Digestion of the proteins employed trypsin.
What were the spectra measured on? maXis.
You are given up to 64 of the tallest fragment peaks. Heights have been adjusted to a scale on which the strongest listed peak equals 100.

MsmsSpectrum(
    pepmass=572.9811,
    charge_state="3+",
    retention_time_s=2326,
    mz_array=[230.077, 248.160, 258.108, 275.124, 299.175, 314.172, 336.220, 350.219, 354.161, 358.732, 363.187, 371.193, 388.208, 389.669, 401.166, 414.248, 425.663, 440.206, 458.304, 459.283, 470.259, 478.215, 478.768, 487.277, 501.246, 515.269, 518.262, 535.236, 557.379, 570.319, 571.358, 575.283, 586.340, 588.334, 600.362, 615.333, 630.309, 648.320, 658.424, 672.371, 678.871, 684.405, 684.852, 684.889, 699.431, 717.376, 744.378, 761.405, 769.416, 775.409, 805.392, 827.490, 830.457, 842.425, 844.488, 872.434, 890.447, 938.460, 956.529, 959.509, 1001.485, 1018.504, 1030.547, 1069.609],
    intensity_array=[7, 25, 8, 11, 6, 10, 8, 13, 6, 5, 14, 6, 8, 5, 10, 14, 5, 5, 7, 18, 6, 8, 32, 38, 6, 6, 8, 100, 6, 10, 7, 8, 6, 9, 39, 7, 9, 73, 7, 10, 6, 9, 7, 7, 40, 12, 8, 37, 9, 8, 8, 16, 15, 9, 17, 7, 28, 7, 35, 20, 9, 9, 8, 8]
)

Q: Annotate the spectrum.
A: {"y2 +TK": 248.160, "y3 +D": 363.187, "y4 +D": 478.215, "y5 +G": 535.236, "y6 +L": 648.320, "y7 +L": 761.405, "y8 +E": 890.447, "y9 +Q": 1018.504, "b3 +IVH": 350.219, "b4 +H": 487.277, "b5 +I": 600.362, "b6 +V": 699.431, "b7 +Q": 827.490, "b7++": 414.248, "b8 +E": 956.529, "b8++": 478.768, "b9 +L": 1069.609, "y6-H2O": 630.309, "y7-NH3": 744.378, "y8-H2O": 872.434, "y9-NH3": 1001.485, "y9-NH3++": 501.246, "b8-NH3++": 470.259, "a4": 459.283, "int QE": 258.108, "int HH": 275.124, "int QEL": 371.193, "int HHI": 388.208, "int LGDD": 401.166}

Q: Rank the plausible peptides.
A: IVHHIVQELLGDDTK (99%)